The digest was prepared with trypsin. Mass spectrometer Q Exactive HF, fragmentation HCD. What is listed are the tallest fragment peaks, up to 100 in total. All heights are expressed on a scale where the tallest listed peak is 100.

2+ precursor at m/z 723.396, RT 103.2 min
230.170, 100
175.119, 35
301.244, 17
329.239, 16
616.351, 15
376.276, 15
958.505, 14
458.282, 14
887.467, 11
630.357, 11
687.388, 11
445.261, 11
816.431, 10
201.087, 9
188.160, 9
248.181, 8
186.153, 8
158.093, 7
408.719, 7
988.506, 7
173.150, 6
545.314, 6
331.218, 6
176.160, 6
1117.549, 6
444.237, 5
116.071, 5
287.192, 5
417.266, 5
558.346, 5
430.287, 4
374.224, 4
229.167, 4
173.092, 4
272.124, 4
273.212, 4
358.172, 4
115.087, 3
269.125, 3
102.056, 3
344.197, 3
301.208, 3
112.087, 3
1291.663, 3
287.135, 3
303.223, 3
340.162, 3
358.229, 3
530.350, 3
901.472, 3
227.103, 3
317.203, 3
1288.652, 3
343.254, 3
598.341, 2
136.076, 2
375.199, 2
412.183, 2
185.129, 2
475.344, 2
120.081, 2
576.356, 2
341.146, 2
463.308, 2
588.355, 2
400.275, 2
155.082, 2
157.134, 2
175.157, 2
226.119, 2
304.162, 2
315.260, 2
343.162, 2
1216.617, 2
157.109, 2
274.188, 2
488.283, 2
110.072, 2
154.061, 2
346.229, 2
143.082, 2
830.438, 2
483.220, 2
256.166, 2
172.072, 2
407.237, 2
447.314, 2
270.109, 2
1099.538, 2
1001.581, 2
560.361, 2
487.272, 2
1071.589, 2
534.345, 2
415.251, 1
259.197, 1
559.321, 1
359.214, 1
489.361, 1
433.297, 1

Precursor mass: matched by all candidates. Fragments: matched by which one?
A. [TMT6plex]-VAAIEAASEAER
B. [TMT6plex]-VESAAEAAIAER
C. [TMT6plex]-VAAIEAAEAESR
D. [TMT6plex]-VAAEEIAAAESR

Which one? B, [TMT6plex]-VESAAEAAIAER. A count of matched b and y ions gives 7 for A, 19 for B, 4 for C and 4 for D.

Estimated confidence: confident
Peaks accounted for:
230.170 cleaved tag
175.119 y1
301.244 a1
329.239 b1
616.351 b4
958.505 b8
458.282 b2
887.467 b7
630.357 y6
687.388 b5
816.431 b6
158.093 y1-NH3
988.506 y10
545.314 b3
1117.549 y11
430.287 a2
272.124 int(AAE)
358.172 y3-NH3
102.056 immonium E
112.087 immonium R-NH3
287.135 y2-NH3
901.472 y9
598.341 b4-H2O
375.199 y3
588.355 a4
304.162 y2
343.162 int(AAEA)
157.109 y1-H2O
488.283 y4
830.438 y8
256.166 int(AAI)
1099.538 y11-H2O
1071.589 b9
559.321 y5